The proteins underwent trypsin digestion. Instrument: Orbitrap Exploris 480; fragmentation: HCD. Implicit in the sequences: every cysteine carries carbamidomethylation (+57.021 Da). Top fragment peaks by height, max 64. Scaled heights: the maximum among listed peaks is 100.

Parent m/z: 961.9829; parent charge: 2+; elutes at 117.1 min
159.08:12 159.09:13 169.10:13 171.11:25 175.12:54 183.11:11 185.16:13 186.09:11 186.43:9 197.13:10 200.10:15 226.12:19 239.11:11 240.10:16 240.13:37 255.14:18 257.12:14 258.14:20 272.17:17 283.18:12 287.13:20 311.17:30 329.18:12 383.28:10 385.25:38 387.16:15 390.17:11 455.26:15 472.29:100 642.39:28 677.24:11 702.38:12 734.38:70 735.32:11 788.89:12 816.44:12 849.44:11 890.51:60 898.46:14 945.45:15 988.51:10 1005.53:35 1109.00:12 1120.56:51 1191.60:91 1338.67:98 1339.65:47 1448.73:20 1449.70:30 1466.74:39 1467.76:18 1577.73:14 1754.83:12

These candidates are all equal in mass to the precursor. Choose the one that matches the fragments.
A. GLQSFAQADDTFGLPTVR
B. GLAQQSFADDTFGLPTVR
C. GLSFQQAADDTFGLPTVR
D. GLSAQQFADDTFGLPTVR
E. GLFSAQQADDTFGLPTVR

The answer is D.

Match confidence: near certain
Labelled peaks: y_1 at 175.12, y_4 at 472.29, y_6 at 642.39, y_8 at 890.51, y_9 at 1005.53, y_10 at 1120.56, y_11 at 1191.60, y_12 at 1338.67, y_13 at 1466.74, b_2 at 171.11, b_3 at 258.14, b_4 at 329.18, y_4-NH3 at 455.26, y_9-NH3 at 988.51, y_13-H2O at 1448.73, y_13-NH3 at 1449.70, y_14-H2O++ at 788.89, b_3-H2O at 240.13, b_4-H2O at 311.17, SA internal at 159.08, AQ internal at 200.10, QQ internal at 257.12, SAQ internal at 287.13